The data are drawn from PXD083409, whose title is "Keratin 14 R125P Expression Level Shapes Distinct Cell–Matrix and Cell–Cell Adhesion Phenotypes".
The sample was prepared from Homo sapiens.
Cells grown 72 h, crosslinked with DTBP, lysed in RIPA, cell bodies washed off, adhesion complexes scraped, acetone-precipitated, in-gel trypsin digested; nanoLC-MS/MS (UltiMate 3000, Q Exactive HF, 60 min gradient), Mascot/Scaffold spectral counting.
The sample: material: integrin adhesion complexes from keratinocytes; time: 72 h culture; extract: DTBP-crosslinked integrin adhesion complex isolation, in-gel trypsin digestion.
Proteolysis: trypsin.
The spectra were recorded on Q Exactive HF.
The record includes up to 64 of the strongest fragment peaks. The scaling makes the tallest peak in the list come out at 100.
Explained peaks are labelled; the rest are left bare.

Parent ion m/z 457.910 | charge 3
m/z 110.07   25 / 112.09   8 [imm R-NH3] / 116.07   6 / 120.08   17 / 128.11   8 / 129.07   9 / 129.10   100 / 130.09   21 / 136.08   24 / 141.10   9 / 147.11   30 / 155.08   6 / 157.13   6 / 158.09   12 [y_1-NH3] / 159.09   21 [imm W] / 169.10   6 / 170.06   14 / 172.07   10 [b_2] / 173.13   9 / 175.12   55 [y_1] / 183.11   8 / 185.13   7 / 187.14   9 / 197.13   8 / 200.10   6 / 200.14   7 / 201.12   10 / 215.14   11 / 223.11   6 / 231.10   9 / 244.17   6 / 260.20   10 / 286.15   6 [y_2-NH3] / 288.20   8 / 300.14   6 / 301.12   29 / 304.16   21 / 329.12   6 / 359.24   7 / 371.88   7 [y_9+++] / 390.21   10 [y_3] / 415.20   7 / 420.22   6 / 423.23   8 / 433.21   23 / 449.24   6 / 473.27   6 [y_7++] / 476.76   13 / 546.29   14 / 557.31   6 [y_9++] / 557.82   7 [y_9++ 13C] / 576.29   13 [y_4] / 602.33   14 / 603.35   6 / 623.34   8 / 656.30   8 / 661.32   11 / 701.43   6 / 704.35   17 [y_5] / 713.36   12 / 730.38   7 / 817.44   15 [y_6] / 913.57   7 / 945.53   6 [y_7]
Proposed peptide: NGSPAKLQWSQR
Match confidence: 99%
Modifications: none; Molecular formula: C59H94N20O18; Calculated mass: 1370.7055 Da; Matched intensity: 24%; Backbone bonds with an ion: 8 of 11; Species: Homo sapiens; Measured neutral mass: 1370.708 Da; Order taken from the database: N1-G2, P4-A5, S10-Q11